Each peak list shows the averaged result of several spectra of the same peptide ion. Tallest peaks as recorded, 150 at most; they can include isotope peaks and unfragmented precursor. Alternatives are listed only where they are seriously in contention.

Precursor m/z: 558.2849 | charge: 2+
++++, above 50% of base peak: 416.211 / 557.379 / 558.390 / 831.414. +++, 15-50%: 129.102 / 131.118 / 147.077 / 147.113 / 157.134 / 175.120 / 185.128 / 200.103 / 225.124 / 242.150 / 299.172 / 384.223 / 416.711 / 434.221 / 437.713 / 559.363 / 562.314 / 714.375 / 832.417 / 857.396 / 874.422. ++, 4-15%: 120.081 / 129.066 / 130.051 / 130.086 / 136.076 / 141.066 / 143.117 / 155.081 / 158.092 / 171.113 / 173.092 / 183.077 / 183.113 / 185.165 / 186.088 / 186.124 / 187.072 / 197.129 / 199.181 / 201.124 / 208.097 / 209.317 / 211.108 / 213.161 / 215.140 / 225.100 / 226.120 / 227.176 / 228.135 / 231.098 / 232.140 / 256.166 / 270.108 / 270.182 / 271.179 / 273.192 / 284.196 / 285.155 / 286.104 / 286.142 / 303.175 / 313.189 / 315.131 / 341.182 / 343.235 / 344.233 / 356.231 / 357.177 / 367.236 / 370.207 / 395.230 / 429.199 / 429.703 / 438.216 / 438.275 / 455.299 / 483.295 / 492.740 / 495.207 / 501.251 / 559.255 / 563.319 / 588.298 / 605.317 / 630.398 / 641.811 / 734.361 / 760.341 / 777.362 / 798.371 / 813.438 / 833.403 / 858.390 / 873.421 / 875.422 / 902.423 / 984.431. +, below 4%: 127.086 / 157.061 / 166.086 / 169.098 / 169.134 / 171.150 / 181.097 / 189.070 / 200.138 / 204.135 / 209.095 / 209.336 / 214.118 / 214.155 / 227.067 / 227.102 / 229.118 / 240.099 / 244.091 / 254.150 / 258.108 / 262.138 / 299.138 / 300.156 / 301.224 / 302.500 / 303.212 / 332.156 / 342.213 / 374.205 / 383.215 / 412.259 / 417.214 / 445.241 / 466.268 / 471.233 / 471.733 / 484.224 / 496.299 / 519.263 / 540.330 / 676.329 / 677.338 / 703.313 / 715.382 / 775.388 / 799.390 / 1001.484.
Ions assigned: 158.092 (y1-NH3) | 175.120 (y1) | 214.155 (a2) | 225.124 (b2-NH3) | 232.140 (y2) | 242.150 (b2) | 270.108 (int PGD) | 303.175 (y3) | 416.211 (y4-H2O) | 417.214 (y4-H2O iso1) | 429.199 (y8-NH3^2+) | 429.703 (y8-NH3^2+ iso1) | 434.221 (y4) | 437.713 (y8^2+) | 438.216 (y8^2+ iso1) | 471.233 (b9^2+) | 471.733 (b9^2+ iso1) | 492.740 (y9-H2O^2+) | 588.298 (y5-NH3) | 605.317 (y5) | 703.313 (y6-NH3) | 760.341 (y7-NH3) | 777.362 (y7) | 857.396 (y8-NH3) | 858.390 (y8-NH3 iso1) | 874.422 (y8) | 875.422 (y8 iso1)
What it could be:
- IQPGDK(+43.01)MAGR (fairly confident)
- (+43.01)-IQPGDKMAGR (doubtful)
Modified residues: carbamylation on K6
Elemental formula: C45H78N16O15S
Monoisotopic mass: 1114.5553 Da
Protein's organism: Escherichia coli

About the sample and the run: The sample was sourced from Escherichia coli. The method of fragmentation was HCD.